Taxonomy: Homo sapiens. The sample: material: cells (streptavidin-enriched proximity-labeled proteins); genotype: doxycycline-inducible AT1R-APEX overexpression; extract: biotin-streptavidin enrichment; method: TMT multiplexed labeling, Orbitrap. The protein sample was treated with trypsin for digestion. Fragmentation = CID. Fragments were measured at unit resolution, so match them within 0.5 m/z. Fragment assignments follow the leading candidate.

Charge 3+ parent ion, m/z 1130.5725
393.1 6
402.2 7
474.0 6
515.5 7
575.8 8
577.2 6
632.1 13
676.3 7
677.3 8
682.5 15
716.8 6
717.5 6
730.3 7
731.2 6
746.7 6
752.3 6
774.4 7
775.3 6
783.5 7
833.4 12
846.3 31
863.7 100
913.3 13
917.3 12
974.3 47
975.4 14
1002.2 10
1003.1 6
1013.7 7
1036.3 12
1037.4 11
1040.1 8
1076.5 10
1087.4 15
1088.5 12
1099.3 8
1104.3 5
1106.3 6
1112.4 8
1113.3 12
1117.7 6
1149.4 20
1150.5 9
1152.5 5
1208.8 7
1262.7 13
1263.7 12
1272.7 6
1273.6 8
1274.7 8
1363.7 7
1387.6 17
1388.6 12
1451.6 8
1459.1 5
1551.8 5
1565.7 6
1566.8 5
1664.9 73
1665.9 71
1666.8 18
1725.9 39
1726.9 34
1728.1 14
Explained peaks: {"402.2": "y3", "846.3": "y7", "917.3": "y8", "974.3": "y9", "1087.4": "y10", "1273.6": "y12", "1387.6": "y13", "1725.9": "y16", "863.7": "y16++", "913.3": "y17++", "393.1": "b1", "577.2": "b3", "676.3": "b4", "1036.3": "b7", "1149.4": "b8", "1262.7": "b9", "1363.7": "b10", "682.5": "b10++", "1565.7": "b12", "1664.9": "b13", "1002.2": "b16++", "1208.8": "b20++", "1272.7": "b22++", "1112.4": "y21-NH3++ or y21-H2O++", "975.4": "y9 isotope", "1088.5": "y10 isotope", "1150.5": "b8 isotope", "1263.7": "b9 isotope", "1388.6": "y13 isotope", "1566.8": "b12 isotope", "1665.9": "b13 isotope", "1726.9": "y16 isotope"}
Best hit: (tmt)-YPSVAC(cam)EILTSDVPQINDALGADESLLNR [very strong]
Theoretical neutral mass: 3388.7023 Da
Backbone bonds with an ion: 16 of 28
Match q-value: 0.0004
Protein's organism: Homo sapiens
Order taken from the database: P2-S3, A5-E7, S11-D12, P14-I16, D18-A19, D23-L26, L27-R29